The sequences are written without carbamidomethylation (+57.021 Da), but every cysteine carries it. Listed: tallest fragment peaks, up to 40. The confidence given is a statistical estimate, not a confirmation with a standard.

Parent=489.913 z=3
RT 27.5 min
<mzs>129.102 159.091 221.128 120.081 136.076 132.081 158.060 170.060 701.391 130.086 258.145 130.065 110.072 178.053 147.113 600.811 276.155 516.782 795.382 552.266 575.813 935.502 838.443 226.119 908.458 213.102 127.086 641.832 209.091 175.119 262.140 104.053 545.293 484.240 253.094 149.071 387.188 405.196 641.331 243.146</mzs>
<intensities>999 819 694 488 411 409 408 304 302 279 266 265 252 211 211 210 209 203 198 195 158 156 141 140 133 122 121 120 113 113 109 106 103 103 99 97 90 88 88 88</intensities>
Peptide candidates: {"WMNKLDKFEEK": "99%"}
Modifications: none | Molecular formula: C67H102N16O19S | Calculated monoisotopic mass: 1466.7228 Da | Share of listed intensity explained: 47% | Bonds covered: 8 of 10 | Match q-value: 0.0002 | Precursor neutral mass: 1466.717 Da
Peak annotations: 104.053 -> immonium M, 120.081 -> immonium F, 129.102 -> y1-H2O, 130.086 -> y1-NH3, 147.113 -> y1, 159.091 -> immonium W, 258.145 -> y2-H2O, 276.155 -> y2, 387.188 -> y3-H2O, 405.196 -> y3, 484.240 -> prec-NH3³⁺, 552.266 -> y4, 575.813 -> y9²⁺, 641.331 -> y10²⁺, 641.832 -> y10²⁺ isotope, 795.382 -> y6, 908.458 -> y7

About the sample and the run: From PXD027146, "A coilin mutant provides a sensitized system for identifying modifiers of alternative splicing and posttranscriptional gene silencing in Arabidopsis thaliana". Species sampled: Arabidopsis thaliana. Sample details: strain: Col-0; material: seedlings; time: 2 weeks old. The digesting enzyme was trypsin. Fragmentation was carried out by HCD, with Q Exactive as the instrument.